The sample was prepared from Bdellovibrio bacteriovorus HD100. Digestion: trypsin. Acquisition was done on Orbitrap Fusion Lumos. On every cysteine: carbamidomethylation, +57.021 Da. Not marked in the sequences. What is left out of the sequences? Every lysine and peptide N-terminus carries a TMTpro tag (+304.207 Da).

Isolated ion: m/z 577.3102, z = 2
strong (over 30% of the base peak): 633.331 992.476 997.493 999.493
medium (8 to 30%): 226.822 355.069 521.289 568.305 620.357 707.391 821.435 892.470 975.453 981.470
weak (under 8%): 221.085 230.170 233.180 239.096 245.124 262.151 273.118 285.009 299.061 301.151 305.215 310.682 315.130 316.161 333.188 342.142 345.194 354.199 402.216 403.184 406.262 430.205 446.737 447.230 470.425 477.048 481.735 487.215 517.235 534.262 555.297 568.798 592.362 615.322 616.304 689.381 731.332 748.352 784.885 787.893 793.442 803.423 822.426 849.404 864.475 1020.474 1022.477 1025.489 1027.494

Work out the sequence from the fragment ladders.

The precursor has m/z 577.3102 and charge 2+, which gives a neutral mass of 1152.606 Da.

Reading from the C-terminal end, the y series starts at water plus a proton (19.018):
y2 262.151: +243.133 = maybe R + S; order not shown
y3 333.188: +71.037 = A
y4 447.230: +114.042 = N
y5 534.262: +87.032 = S
y6 633.331: +99.069 = V
y7 748.352: +115.021 = D
From the last y ion up to MH+: 405.26 = T with the terminal +304.21

b series read N-terminus first; origin at a proton (1.007):
b1 406.262: +405.255 = T with the terminal +304.21
b2 521.289: +115.027 = D
b3 620.357: +99.068 = V
b4 707.391: +87.034 = S
b5 821.435: +114.044 = N
b6 892.470: +71.035 = A
From the final b ion to the whole peptide (MH+ minus water): 243.13 = maybe R + S; order not shown

Reading, N- to C-terminus: TDVSNA[243.133] (unresolved stretches are given as masses).

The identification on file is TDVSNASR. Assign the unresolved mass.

243.133: SR, 243.133 by calculation
The whole peptide comes to 1152.606 Da, against 1152.606 measured.

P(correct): 99%
Peak annotations: 262.151 y2, 333.188 y3, 447.230 y4, 534.262 y5, 633.331 y6, 748.352 y7, 406.262 b1, 521.289 b2, 620.357 b3, 707.391 b4, 821.435 b5, 892.470 b6, 245.124 y2-NH3, 316.161 y3-NH3, 430.205 y4-NH3, 517.235 y5-NH3, 615.322 y6-H2O, 616.304 y6-NH3, 731.332 y7-NH3, 689.381 b4-H2O, 803.423 b5-H2O, 592.362 a3, 793.442 a5, 864.475 a6, 568.305 p-H2O 2+, 568.798 p-NH3 2+, 273.118 int. SNA, 301.151 int. VSN, 305.215 intact tag